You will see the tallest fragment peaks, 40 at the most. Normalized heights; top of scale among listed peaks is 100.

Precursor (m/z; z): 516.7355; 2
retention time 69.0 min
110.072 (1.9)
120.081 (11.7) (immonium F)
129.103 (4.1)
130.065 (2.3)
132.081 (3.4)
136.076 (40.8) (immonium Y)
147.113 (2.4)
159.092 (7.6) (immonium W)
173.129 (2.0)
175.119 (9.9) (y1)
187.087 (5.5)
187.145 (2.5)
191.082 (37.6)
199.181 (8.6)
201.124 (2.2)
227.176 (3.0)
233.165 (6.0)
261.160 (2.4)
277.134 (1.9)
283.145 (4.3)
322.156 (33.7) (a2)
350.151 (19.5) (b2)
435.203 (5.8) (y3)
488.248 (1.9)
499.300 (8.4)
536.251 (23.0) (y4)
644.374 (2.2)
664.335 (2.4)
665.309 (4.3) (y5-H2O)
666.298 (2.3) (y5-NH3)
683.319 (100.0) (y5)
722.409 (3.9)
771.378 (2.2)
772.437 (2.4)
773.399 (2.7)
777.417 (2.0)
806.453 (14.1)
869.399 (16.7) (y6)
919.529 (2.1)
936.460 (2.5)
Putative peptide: YWFTMER
Match probability: 99%
Calculated monoisotopic mass: 1031.4535 Da
Error: +2.9 ppm
Share of listed intensity explained: 67%
Bond coverage: 5 of 6
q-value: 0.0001

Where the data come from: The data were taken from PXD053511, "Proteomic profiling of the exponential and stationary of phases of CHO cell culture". Sample origin: Cricetulus griseus. The sample: strain: CHO-K1GS (non-antibody producing); material: cell pellet; medium: CD FortiCHO with 4 mM L-glutamine; treatment: cycloheximide before harvest; dose: 100 µg/ml for 5 min; time: 96 h (exponential phase). Cleavage enzyme: trypsin. The measurements used Orbitrap Eclipse as the mass spectrometer and HCD for fragmentation.